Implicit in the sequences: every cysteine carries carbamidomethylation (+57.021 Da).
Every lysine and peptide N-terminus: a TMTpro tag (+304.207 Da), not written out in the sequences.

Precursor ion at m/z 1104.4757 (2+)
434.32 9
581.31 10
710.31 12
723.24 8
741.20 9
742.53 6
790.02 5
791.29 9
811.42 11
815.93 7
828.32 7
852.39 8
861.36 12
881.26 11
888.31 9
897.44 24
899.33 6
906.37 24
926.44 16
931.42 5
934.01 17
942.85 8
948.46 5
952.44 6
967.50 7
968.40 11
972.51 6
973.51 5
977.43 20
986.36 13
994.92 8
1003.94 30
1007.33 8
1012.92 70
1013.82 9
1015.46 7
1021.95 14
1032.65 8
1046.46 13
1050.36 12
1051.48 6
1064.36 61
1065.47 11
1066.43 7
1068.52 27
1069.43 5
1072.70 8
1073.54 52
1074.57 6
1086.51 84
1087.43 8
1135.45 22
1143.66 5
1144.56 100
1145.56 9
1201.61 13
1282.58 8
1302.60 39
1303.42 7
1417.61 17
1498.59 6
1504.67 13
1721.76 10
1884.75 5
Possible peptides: {"EFETDFAGTDSGCYSAF": "99%"}
Mods: only the fixed ones
Elemental formula: C91[13C]7H135N19[15N]2O35S
Intensity explained: 49%
Backbone bonds with an ion: 13 of 16
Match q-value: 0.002
From protein: Exocyst complex component 8 (Exoc8, O54924)
Organism: Rattus norvegicus
Residues the ladder does not order: G12-C13, S15-F17
Marked peaks:
ion	m/z
b(1)	434.32
b(2)	581.31
b(3)	710.31
y(7)	791.29
b(4)	811.42
y(8)-H2O	888.31
y(8)	906.37
b(5)	926.44
y(9)	1007.33
y(10)-H2O	1046.46
y(10)	1064.36
y(10) iso1	1065.47
b(6)	1073.54
b(6) iso1	1074.57
y(11)	1135.45
b(7)	1144.56
b(7) iso1	1145.56
b(8)	1201.61
y(12)	1282.58
b(9)	1302.60
b(9) iso1	1303.42
b(10)	1417.61
y(14)	1498.59
b(11)	1504.67
b(13)	1721.76
b(14)	1884.75

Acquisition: Biological source: Rattus norvegicus. Tissue lysed, trypsin digested, TMTpro 16-plex labelled and pooled; high pH reversed-phase fractionation (20 fractions) or TiO2/FeNTA phosphopeptide enrichment; nano-LC Orbitrap Fusion Lumos, SPS-MS3. Sample details: strain: Sprague Dawley; material: supraoptic nucleus (neuronal cell bodies); group: treatments mixed within TMT plex: control and 48 h water deprivation; fraction: 12. The digesting enzyme was trypsin. Data were collected with CID fragmentation on Orbitrap Fusion Lumos. Fragment masses are of low resolution, good to about 0.5 m/z.